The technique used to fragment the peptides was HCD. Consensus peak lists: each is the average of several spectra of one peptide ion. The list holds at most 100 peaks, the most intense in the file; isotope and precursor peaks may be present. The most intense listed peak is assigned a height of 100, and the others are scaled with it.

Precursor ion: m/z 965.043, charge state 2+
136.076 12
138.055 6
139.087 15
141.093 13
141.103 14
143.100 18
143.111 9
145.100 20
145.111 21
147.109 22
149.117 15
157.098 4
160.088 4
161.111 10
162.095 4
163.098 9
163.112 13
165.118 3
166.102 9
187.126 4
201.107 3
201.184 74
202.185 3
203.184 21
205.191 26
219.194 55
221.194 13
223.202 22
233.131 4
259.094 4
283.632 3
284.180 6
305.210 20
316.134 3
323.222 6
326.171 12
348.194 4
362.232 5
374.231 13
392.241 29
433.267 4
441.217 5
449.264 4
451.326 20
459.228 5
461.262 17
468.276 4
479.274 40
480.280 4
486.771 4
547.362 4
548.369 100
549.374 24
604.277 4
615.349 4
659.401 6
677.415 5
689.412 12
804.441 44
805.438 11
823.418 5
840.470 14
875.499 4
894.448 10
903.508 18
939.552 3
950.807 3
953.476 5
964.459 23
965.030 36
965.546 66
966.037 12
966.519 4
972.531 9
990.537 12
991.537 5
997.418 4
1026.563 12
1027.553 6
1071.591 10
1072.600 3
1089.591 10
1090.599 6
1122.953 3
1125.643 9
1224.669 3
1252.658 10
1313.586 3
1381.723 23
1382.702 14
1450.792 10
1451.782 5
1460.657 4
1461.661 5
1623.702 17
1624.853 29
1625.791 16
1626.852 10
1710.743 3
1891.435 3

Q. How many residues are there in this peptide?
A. The peptide is 12 residues long.

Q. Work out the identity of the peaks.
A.
451.326  y1
548.369  y2
677.415  y3
840.470  y4
939.552  y5
1026.563  y6
1125.643  y7
1450.792  y10
392.241  b1
479.274  b2
689.412  b4
804.441  b5
903.508  b6
990.537  b7
1089.591  b8
1252.658  b9
1381.723  b10
659.401  y3-H2O
461.262  b2-H2O
972.531  b7-H2O
1071.591  b8-H2O
1224.669  a9
965.030  p 2+
326.171  internal PLD
136.076  immonium Y
305.210  intact tag
480.280  b2 13C
549.374  y2 13C
805.438  b5 13C
965.546  p 2+ 13C
966.037  p 2+ 13C2
991.537  b7 13C
1027.553  y6 13C
1072.600  b8-H2O 13C
1090.599  b8 13C
1451.782  y10 13C

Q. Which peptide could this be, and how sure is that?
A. (+304.21)-SSPLDVSVYEPK(+304.21) (99%)

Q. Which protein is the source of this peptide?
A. Protein UshA (ushA, P07024), residues 533 to 544.